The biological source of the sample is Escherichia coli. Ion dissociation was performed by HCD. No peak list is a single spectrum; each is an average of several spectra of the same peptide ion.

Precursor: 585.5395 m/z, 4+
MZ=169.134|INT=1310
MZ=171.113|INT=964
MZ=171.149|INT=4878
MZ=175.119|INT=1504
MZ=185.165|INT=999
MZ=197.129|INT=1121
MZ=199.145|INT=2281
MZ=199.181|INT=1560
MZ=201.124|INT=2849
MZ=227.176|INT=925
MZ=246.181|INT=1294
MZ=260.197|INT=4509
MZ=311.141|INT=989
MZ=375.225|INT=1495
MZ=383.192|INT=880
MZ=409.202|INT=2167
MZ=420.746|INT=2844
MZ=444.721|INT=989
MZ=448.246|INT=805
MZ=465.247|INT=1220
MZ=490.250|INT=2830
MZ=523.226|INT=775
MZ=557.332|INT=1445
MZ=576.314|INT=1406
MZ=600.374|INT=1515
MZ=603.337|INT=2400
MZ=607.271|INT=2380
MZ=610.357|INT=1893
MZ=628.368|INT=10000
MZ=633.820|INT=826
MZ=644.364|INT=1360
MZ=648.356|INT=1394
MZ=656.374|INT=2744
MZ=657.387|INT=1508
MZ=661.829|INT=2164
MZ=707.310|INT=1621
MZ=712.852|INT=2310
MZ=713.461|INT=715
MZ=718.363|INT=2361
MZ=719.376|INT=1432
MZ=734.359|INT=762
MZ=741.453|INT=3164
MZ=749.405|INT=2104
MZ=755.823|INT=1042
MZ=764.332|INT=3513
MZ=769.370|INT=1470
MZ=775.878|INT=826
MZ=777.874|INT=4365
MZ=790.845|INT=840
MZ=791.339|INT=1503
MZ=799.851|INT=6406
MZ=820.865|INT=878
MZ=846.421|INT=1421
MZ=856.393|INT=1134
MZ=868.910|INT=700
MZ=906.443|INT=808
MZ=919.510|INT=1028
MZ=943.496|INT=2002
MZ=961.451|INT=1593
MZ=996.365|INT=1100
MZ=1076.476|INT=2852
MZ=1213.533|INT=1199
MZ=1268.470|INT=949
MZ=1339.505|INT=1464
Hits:
- KVLESAIANAEHN(deam)DGADIDDLK (secure)
PTMs: deamidation on N13 | Molecular formula: C98H159N27O39 | Calculated monoisotopic mass: 2338.1288 Da | From protein: Large ribosomal subunit protein uL22 (rplV, P61175) | Position in protein: 49-70 | Order not fixed by the main ion series: K1-S5, A10-E11, L21-K22
Annotated peaks: 628.368 [b6], 799.851 [y15^2], 260.197 [y2], 764.332 [y14^2], 741.453 [b7], 1076.476 [y10], 490.250 [y4], 603.337 [y5], 607.271 [y11^2], 718.363 [y6], 610.357 [b6-H2O], 707.310 [y13^2], 961.451 [y9], 600.374 [a6], 791.339 [y15-NH3^2], 375.225 [y3], 557.332 [b5], 719.376 [y6 isotope], 846.421 [y8], 1213.533 [y11], 856.393 [y16^2], 755.823 [y14-NH3^2], 790.845 [y15-H2O^2], 775.878 [b15^2], 713.461 [a7], 868.910 [b17^2]